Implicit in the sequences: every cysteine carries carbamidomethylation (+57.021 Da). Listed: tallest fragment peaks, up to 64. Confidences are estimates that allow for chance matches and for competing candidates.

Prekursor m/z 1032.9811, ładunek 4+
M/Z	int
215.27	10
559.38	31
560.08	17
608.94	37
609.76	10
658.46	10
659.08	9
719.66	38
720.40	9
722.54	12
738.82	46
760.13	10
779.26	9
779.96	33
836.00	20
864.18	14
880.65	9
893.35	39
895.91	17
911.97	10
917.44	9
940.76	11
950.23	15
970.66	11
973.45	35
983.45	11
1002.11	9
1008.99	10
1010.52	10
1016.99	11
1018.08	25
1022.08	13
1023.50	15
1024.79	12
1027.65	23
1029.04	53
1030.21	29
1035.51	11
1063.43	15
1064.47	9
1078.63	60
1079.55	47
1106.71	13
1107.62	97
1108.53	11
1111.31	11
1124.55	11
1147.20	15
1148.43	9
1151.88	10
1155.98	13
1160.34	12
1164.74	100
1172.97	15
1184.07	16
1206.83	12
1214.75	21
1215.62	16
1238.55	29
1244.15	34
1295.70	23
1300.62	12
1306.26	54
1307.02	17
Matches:
- TLWYDRDITGCCCTNGPNCNLNQVVPRPPINNPGR	99%
PTMs: only the fixed ones; Precursor error: +0.4 ppm; Matched intensity: 26%; Cleavages seen: 12 of 34; Observed mass: 4127.895 Da; Order taken from the database: T1-L2, W3-I8, T9-C13, T14-N15, P17-N18, L21-N22, P26-R35
Peak identities:
ion	m/z
b2	215.27
y10(2+)	559.38
y11(2+)	608.94
y12(2+)	658.46
y19(3+)	719.66
y13(2+)	722.54
y20(3+)	738.82
y15(2+)	836.00
y17(2+)	973.45
b8	1063.43
b8 13C	1064.47
y19(2+)	1078.63
b19(2+)	1172.97
y22(2+)	1214.75

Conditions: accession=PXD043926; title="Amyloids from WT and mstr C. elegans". The sample material stems from Caenorhabditis elegans. The study profiles the amyloid proteome of Caenorhabditis elegans, comparing wild-type (N2) worms with an mstr strain. Amyloids were enriched from young adult worms and analysed by bottom-up proteomics. Sample conditions: strain: N2; genotype: wild type; material: whole worms; time: young adult; extract: amyloid enrichment (water-recovered, NaCl-precipitated insoluble fraction). The digestion used trypsin. Spectra from Orbitrap Fusion Lumos, fragmentation method HCD. MS2 resolution: low (0.5 m/z tolerance).